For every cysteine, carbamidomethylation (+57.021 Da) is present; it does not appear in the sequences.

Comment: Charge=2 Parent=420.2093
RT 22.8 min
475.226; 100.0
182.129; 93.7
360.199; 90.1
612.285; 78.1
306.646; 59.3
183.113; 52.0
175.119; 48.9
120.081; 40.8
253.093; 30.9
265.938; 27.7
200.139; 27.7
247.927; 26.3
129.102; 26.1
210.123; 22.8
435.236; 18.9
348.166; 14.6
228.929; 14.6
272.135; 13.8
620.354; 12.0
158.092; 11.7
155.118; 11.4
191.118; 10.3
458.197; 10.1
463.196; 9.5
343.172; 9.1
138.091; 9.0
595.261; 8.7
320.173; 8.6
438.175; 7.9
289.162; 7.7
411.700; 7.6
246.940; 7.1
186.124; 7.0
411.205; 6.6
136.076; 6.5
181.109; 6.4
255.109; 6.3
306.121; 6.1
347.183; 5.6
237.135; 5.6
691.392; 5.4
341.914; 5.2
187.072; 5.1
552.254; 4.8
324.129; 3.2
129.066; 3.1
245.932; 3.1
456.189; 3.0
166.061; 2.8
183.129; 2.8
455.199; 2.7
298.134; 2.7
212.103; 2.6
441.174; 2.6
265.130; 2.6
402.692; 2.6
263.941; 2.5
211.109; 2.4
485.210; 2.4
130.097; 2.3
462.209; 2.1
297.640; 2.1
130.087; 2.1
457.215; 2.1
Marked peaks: {"175.119": "y1 +R", "289.162": "y2 +N", "360.199": "y3 +A", "475.226": "y4 +D", "612.285": "y5 +H", "306.646": "y5++", "158.092": "y1-NH3", "272.135": "y2-NH3", "343.172": "y3-NH3", "457.215": "y4-H2O", "458.197": "y4-NH3", "595.261": "y5-NH3", "297.640": "y5-H2O++", "298.134": "y5-NH3++", "210.123": "b2-H2O", "211.109": "b2-NH3", "347.183": "b3-H2O", "348.166": "b3-NH3", "462.209": "b4-H2O", "463.196": "b4-NH3", "200.139": "a2", "411.205": "precursor-H2O++", "411.700": "precursor-NH3++", "187.072": "DA internal", "237.135": "VH internal", "253.093": "HD internal", "324.129": "HDA internal", "438.175": "HDAN internal"}
Candidates, best first: {"QVHDANR": "99%"}
Monoisotopic mass: 838.4046 Da
Share of listed intensity explained: 57%
Cleavages seen: 5 of 6
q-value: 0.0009
Cleavage: one end was not made by the enzyme
Residues whose order the peaks leave open: Q1-V2

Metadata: Digestion: trypsin. The mass spectrometer used for acquisition was Q Exactive.